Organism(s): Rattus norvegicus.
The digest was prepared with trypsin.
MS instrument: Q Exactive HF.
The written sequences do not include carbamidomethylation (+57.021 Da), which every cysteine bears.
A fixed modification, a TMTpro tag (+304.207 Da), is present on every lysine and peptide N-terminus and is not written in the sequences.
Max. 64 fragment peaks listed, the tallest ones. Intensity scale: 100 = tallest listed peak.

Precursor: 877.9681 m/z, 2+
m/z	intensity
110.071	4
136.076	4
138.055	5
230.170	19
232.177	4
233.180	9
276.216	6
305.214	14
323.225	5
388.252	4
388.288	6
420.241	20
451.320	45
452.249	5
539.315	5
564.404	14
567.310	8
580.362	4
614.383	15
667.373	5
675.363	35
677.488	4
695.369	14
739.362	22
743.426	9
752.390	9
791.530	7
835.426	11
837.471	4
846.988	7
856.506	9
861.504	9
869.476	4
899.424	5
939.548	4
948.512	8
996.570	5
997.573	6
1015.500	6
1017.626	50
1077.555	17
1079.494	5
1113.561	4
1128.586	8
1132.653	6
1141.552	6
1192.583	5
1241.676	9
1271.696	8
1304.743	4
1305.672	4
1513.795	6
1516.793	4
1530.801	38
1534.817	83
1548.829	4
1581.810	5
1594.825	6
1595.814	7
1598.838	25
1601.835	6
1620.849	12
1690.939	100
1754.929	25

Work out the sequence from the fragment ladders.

The precursor has m/z 877.9681 and charge 2+, which gives a neutral mass of 1753.922 Da.

Take water plus a proton (19.018) as the start and read the y series from the C-terminus:
y1 451.320: +432.302 = K(+304.21)
y2 614.383: +163.063 = Y
y3 743.426: +129.043 = E
y4 856.506: +113.080 = L/I
Step from the final y ion to the whole peptide (MH+): 898.42 = a gap that this step does not resolve

The b ions, taken from the N-terminus, build up from a proton (1.007):
b1 420.241: +419.234 = D with the terminal +304.21
b2 567.310: +147.069 = F
b3 695.369: +128.059 = Q
b4 752.390: +57.021 = G
b5 899.424: +147.034 = M(+15.99)
b7 1141.552: +242.128 = possibly E + L/I (order not shown)
MH+ minus water minus the last b ion: 595.37 = possibly K(+304.21) + Y (order not shown)

The peptide that matches is DFQGM(+15.99)LEYK, with a calculated mass of 1753.921 Da. The ladders do not distinguish L from I.

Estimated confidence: 99%
Peak labels:
136.076,imm. Y
305.214,tag ion
420.241,b(1)+
451.320,y(1)+
539.315,a(2)+
567.310,b(2)+
614.383,y(2)+
667.373,a(3)+
695.369,b(3)+
743.426,y(3)+
752.390,b(4)+
835.426,b(5)-CH4SO+
856.506,y(4)+
899.424,b(5)+
939.548,y(5)-CH4SO+
948.512,b(6)-CH4SO+
996.570,y(6)-CH4SO+
1077.555,b(7)-CH4SO+
1113.561,a(7)+
1141.552,b(7)+
1271.696,y(8)-CH4SO+
1754.929,prec+
Likely also present: M(+15.99)ATDPENIIK/2 at m/z 878.49, with y(2)+ 564.404, y(3)+ 677.488, b(4)+ 739.362, y(4)+ 791.530, y(6)+ 1017.626, b(7)+ 1079.494, y(7)+ 1132.653, b(8)+ 1192.583, y(9)+ 1304.743, b(9)+ 1305.672